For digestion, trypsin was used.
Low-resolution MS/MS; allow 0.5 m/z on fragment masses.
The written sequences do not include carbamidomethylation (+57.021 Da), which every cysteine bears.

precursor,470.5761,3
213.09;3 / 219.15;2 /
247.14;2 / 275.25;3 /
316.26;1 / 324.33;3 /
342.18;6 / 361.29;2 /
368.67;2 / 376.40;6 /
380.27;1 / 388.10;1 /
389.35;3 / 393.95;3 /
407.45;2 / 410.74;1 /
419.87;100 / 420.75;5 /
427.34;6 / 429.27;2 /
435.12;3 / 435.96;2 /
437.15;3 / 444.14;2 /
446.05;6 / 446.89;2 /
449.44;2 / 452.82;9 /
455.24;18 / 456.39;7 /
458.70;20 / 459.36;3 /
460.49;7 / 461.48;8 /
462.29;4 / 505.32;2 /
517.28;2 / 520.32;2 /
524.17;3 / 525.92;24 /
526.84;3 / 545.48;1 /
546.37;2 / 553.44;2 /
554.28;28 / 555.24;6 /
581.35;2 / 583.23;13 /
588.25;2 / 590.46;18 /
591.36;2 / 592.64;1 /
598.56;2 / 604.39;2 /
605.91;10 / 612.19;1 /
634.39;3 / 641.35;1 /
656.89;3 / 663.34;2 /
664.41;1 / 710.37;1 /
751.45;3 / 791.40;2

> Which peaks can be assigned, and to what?
y_2 = 275.25; y_4 = 505.32; y_6 = 751.45; y_6 2+ = 376.40; y_7 2+ = 419.87; y_9 2+ = 525.92; y_10 2+ = 590.46; b_2-H2O = 213.09; b_3-H2O = 342.18; b_4-H2O = 455.24; b_5-H2O = 554.28; b_4-H2O isotope = 456.39; b_5-H2O isotope = 555.24

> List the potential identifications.
1. ETELVSFVDDKK	99%

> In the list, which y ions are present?
y2, y4, y6, y7, y9 and y10.

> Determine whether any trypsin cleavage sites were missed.
1; cleavage was missed after K11.